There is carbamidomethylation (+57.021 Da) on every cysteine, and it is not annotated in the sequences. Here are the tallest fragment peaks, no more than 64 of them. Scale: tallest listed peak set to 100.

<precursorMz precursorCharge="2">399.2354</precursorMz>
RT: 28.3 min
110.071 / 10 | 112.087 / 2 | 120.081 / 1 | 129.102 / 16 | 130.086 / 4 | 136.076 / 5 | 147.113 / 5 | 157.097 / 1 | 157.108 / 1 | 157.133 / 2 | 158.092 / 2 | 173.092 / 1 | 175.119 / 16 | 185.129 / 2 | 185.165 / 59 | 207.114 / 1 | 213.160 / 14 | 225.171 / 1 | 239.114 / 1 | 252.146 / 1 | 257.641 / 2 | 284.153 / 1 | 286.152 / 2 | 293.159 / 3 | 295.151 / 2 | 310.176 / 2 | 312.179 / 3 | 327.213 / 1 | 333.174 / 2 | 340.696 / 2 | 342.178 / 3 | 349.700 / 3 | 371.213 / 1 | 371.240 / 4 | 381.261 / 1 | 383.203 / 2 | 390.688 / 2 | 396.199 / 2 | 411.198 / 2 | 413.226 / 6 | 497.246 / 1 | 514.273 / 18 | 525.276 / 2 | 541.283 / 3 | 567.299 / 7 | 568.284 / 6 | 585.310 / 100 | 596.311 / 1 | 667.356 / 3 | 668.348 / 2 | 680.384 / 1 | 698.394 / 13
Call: VIATTHR, probability 0.99
Formula: C34H60N12O10 | Error: +0.9 ppm | Bond coverage: 6 of 6 | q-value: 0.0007 | Precursor neutral mass: 796.456 Da
Peak identities:
110.071 / 10 "immonium H" | 112.087 / 2 "immonium R-NH3" | 120.081 / 1 "?" | 129.102 / 16 "?" | 130.086 / 4 "?" | 136.076 / 5 "?" | 147.113 / 5 "?" | 157.097 / 1 "?" | 157.108 / 1 "y1-H2O+" | 157.133 / 2 "internal-IA-CO" | 158.092 / 2 "y1-NH3+" | 173.092 / 1 "internal-AT" | 175.119 / 16 "y1+" | 185.129 / 2 "internal-IA" | 185.165 / 59 "a2+" | 207.114 / 1 "?" | 213.160 / 14 "b2+" | 225.171 / 1 "?" | 239.114 / 1 "internal-TH" | 252.146 / 1 "?" | 257.641 / 2 "y4++" | 284.153 / 1 "y5-H2O++" | 286.152 / 2 "?" | 293.159 / 3 "y5++" | 295.151 / 2 "y2-NH3+" | 310.176 / 2 "?" | 312.179 / 3 "y2+" | 327.213 / 1 "?" | 333.174 / 2 "?" | 340.696 / 2 "y6-H2O++" | 342.178 / 3 "?" | 349.700 / 3 "y6++" | 371.213 / 1 "?" | 371.240 / 4 "?" | 381.261 / 1 "?" | 383.203 / 2 "?" | 390.688 / 2 "?" | 396.199 / 2 "y3-NH3+" | 411.198 / 2 "internal-ATTH" | 413.226 / 6 "y3+" | 497.246 / 1 "y4-NH3+" | 514.273 / 18 "y4+" | 525.276 / 2 "?" | 541.283 / 3 "?" | 567.299 / 7 "y5-H2O+" | 568.284 / 6 "y5-NH3+" | 585.310 / 100 "y5+" | 596.311 / 1 "?" | 667.356 / 3 "?" | 668.348 / 2 "?" | 680.384 / 1 "y6-H2O+" | 698.394 / 13 "y6+"

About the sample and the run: Protease used: trypsin. Recorded with HCD fragmentation (instrument: Orbitrap Exploris 480).